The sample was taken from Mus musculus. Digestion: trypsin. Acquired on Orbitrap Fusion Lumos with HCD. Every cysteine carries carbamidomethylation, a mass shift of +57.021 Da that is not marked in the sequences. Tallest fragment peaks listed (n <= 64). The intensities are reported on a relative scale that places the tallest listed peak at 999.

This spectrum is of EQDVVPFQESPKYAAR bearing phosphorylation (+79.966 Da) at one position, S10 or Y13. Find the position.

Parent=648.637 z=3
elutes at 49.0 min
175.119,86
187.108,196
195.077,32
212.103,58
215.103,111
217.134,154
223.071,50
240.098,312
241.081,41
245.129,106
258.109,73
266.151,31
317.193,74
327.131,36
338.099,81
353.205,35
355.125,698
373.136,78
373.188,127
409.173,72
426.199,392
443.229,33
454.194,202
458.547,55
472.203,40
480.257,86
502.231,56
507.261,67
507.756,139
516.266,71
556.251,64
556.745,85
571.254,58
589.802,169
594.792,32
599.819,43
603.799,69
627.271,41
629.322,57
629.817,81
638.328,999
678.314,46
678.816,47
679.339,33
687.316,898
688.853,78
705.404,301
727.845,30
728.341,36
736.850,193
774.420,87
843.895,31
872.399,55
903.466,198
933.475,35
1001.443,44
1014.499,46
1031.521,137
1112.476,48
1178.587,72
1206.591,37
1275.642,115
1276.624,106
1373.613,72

A fit to y6²⁺ at 353.205, y4 at 480.257 and y6 at 705.404 is obtained with S10 and not with Y13. Assigned site S10: EQDVVPFQES[Phospho]PKYAAR.

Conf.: 0.99
Assignments:
638.33: y11-H3PO4²⁺
687.32: y11²⁺
355.13: b3-H2O
240.10: b2-H2O
705.40: y6
454.19: b4-H2O
903.47: y8-H3PO4
187.11: internal DV-CO
736.85: y12²⁺
589.80: y10-H3PO4²⁺
217.13: internal PF-CO
1031.52: y9-H3PO4
373.19: internal PFQ
1275.64: y11-H3PO4
215.10: internal DV
245.13: internal PF
774.42: y7-H3PO4
480.26: y4
175.12: y1
556.75: y9-NH3²⁺
373.14: b3
317.19: y3
258.11: b2
1373.61: y11
1178.59: y10-H3PO4
516.27: y9-H3PO4²⁺
556.25: y9-H2O²⁺
502.23: internal PFQE
872.40: y7
1112.48: y9-NH3
678.82: y11-H2O²⁺ M+1
678.31: y11-H2O²⁺
1001.44: y8
241.08: b2-NH3
472.20: b4
728.34: y12-NH3²⁺
353.21: y6²⁺
843.90: y14²⁺
727.85: y12-H2O²⁺